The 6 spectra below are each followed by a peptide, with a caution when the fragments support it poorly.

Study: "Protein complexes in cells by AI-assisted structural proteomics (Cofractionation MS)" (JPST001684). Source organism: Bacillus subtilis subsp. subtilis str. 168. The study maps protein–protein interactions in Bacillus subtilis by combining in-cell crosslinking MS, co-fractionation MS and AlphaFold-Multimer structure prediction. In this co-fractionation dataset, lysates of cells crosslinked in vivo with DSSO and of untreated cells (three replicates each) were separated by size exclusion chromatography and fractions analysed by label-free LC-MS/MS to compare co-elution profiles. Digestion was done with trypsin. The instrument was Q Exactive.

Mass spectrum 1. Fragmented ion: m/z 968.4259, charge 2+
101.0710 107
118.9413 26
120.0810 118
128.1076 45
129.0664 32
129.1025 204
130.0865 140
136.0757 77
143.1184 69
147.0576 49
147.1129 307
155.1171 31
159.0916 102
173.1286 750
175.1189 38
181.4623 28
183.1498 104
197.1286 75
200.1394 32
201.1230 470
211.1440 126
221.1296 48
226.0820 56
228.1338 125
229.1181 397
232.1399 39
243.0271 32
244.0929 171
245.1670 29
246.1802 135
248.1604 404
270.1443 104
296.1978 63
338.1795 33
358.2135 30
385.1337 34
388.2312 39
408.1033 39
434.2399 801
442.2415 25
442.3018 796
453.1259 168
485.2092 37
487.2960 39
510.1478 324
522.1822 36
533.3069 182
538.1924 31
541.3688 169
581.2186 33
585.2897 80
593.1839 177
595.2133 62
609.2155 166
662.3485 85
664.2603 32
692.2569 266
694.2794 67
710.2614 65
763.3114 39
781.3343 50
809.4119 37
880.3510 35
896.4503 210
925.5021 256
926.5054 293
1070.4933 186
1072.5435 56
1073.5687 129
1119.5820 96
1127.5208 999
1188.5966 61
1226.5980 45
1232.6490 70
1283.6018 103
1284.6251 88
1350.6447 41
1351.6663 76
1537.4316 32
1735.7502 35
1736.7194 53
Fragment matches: none made
Possible sequences: unknown

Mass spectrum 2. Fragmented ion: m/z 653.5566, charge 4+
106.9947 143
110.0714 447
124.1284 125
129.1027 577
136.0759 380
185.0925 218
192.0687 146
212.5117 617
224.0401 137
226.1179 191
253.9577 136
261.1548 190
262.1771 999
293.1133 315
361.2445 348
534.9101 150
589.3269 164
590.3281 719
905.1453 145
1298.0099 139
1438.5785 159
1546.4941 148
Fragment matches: none made
Possible sequences: unknown

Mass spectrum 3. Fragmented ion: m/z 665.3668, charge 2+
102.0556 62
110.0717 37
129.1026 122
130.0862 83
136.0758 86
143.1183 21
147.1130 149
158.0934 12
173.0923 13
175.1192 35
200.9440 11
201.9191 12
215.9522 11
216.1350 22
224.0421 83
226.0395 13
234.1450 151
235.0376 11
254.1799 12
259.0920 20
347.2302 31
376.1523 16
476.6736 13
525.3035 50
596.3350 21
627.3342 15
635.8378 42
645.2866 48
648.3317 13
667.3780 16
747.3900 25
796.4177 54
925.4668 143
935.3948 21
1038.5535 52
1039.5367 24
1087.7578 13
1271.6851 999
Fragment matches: none made
Possible sequences: no confident match

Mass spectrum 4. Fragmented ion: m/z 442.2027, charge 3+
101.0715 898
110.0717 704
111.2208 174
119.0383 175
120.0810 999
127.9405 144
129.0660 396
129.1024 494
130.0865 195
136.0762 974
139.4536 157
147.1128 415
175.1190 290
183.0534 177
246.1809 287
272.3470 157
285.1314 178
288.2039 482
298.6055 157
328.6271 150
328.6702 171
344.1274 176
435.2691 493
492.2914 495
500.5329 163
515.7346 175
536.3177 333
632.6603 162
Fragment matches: none made
Possible sequences: unknown

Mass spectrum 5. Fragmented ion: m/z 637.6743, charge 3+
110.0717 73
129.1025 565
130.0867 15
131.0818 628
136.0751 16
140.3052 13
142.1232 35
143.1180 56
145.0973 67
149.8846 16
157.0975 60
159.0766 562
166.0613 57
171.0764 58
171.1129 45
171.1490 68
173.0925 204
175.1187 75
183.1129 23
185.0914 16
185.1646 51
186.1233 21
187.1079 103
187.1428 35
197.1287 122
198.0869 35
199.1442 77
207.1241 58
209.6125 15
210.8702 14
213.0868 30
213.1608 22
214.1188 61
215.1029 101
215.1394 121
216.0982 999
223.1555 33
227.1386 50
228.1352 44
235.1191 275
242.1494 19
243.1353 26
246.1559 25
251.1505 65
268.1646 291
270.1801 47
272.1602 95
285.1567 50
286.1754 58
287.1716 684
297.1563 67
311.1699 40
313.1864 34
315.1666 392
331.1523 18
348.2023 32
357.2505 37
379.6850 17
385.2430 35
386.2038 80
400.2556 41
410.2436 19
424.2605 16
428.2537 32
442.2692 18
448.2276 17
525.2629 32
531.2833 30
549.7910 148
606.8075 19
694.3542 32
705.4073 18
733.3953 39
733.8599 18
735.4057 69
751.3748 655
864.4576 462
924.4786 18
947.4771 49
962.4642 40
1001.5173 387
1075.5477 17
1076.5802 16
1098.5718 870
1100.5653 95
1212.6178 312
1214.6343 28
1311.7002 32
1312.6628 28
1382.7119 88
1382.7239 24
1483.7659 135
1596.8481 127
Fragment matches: none made
Possible sequences: no peptide assigned

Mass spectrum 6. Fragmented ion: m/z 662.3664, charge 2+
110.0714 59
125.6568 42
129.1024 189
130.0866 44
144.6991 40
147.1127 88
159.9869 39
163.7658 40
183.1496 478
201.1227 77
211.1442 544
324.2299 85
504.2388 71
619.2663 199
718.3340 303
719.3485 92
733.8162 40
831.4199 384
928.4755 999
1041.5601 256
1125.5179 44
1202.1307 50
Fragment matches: none made
Possible sequences: unidentified